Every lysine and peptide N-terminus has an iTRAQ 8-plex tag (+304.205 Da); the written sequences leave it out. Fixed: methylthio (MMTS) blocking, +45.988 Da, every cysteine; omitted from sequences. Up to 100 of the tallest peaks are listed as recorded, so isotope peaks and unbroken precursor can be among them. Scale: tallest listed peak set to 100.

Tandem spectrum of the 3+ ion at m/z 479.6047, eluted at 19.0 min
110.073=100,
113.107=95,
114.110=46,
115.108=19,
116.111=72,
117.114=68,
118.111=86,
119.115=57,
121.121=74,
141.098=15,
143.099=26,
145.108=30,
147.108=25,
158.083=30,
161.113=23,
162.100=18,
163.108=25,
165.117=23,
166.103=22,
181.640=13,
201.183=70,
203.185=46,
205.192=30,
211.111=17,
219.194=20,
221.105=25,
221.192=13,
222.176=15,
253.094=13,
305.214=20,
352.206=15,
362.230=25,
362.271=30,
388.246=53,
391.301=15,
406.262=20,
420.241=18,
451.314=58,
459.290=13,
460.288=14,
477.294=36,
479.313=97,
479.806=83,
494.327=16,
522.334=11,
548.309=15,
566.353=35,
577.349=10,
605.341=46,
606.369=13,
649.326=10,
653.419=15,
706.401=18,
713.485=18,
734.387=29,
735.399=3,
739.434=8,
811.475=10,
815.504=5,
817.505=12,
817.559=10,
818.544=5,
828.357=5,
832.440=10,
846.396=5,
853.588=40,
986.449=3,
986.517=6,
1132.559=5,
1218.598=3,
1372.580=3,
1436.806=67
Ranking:
1. TAQEHDK - secure
Molecular formula: C47[13C]14H101N17[15N]2O20
Calculated mass: 1435.7881 Da
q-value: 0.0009
Species: Homo sapiens
Neutral mass: 1435.792 Da
Order not shown by the fragments: none
Peak annotations:
451.314  y1
566.353  y2
352.206  y3++
832.440  y4
406.262  b1
477.294  b2
605.341  b3
734.387  b4
459.290  b2-H2O
577.349  a3
706.401  a4
110.073  imm H
113.107  reporter ion
114.110  reporter ion
115.108  reporter ion
116.111  reporter ion
117.114  reporter ion
118.111  reporter ion
119.115  reporter ion
121.121  reporter ion

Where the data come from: Material from Homo sapiens was analysed. Recorded for this sample: strain: Calu-3; material: cells. The peptides result from digestion with trypsin. Tandem mass spectra were obtained on TripleTOF 5600.